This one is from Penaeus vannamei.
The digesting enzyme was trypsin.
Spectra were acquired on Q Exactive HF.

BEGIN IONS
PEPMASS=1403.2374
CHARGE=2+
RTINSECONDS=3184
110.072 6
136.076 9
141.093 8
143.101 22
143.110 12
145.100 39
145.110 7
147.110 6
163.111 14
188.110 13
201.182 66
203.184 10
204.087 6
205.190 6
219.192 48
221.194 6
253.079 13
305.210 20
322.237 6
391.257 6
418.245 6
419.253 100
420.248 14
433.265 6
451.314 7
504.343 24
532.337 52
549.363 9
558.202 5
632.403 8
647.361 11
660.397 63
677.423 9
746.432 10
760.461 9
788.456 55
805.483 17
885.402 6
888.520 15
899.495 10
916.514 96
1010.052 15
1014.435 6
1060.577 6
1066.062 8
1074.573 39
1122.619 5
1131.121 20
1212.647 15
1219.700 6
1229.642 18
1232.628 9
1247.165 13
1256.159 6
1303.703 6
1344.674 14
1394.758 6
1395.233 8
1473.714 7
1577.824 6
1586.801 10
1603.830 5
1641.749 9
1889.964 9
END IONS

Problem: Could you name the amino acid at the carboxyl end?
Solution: Y, that is, tyrosine.

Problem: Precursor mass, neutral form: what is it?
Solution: Mass (neutral) 2804.460 Da, computed as (m/z − 1.00728) × 2.

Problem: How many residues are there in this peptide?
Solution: Number of residues: 18.

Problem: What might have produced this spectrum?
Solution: (itraq8)-NLQQQPTDDELK(itraq8)EIYSLY (secure, 99%)

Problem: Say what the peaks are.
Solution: 1219.700 = y7, 1889.964 = y13, 419.253 = b1 +(itraq8)-N, 532.337 = b2 +L, 660.397 = b3 +Q, 788.456 = b4 +Q, 916.514 = b5 +Q, 1229.642 = b8 +PTD, 1344.674 = b9 +D, 1473.714 = b10 +E, 1586.801 = b11 +L, 1010.052 = b12++ +K(itraq8), 1074.573 = b13++ +E, 1131.121 = b14++ +I, 1212.647 = b15++ +Y, 1256.159 = b16++ +S, 899.495 = b5-NH3, 1066.062 = b13-NH3++, 1247.165 = b16-H2O++, 1303.703 = b17-H2O++, 391.257 = a1, 504.343 = a2, 632.403 = a3, 760.461 = a4, 888.520 = a5, 558.202 = internal PTDDE, 136.076 = imm(Y)

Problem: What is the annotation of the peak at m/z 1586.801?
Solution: Peak m/z 1586.801 -> b11: the first 11 residues (NLQQQPTDDEL), charge 1+.

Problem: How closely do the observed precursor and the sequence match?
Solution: The computed m/z is 1403.2420; the error is therefore -3.2 ppm.